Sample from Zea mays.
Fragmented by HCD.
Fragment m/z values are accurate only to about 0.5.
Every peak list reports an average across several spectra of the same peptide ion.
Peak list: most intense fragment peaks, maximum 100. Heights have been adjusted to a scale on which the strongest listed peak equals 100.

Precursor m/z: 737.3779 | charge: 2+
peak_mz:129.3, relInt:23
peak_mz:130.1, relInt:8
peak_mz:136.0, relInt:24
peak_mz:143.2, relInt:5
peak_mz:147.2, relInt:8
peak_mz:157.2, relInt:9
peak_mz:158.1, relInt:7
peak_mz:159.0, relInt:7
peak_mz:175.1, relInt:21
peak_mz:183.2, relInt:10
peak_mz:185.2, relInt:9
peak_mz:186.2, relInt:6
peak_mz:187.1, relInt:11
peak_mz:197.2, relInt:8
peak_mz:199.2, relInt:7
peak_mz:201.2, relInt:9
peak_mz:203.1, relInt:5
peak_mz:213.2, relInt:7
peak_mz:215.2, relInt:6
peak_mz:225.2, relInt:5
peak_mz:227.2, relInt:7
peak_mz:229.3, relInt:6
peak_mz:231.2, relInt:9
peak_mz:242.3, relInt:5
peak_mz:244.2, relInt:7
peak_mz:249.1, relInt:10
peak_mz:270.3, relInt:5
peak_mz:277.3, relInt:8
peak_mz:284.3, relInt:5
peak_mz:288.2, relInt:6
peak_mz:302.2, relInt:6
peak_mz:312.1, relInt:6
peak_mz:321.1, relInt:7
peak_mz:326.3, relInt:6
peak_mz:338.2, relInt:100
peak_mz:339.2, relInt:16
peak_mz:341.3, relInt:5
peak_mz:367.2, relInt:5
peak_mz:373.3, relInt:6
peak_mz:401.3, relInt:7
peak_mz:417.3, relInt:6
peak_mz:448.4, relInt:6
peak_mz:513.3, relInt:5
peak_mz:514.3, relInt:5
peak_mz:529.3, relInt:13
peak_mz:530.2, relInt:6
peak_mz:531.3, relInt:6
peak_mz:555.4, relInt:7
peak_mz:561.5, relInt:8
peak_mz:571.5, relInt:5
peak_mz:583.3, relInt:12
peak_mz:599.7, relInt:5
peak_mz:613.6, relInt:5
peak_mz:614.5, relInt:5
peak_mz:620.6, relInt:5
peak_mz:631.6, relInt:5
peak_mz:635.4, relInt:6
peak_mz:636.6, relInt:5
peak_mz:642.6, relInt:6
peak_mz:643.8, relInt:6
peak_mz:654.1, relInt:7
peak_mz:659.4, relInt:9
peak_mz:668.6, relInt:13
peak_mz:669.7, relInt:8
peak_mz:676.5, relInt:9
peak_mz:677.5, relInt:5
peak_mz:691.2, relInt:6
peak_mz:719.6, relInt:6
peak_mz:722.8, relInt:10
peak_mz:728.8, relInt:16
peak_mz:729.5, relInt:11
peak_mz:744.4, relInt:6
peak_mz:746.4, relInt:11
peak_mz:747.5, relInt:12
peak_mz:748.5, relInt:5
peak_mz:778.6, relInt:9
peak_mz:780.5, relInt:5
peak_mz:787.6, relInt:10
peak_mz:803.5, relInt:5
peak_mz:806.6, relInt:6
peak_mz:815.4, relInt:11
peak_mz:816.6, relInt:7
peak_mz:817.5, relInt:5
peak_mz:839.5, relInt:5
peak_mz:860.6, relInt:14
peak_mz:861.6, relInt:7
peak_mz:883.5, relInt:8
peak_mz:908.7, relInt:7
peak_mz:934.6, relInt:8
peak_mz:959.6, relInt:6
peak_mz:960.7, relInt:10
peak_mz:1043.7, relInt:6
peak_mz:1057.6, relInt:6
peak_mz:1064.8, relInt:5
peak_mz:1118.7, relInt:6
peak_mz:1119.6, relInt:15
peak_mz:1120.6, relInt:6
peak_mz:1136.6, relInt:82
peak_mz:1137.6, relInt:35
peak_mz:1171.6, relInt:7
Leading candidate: RIFLEAGFSDYR
Certainty: 99%
Modified residues: none; Elemental formula: C68H100N18O19; Theoretical neutral mass: 1472.7412 Da; Intensity explained: 39%; Bonds covered: 8 of 11; Residues the ladder does not order: R1-I2, L4-E5, S9-D10
Assignments:
y1: 175.1
y2: 338.2
y6: 744.4
y7: 815.4
y9: 1057.6
y9 2+: 529.3
b2: 270.3
b3: 417.3
b7: 787.6
b8: 934.6
b10: 1136.6
y1-H2O: 157.2
b4-NH3: 513.3
b10-H2O: 1118.7
b10-NH3: 1119.6
a1: 129.3
a2: 242.3
b5 or y11 2+: 659.4
y7 M+1: 816.6
b10-NH3 M+1: 1120.6
b10 M+1: 1137.6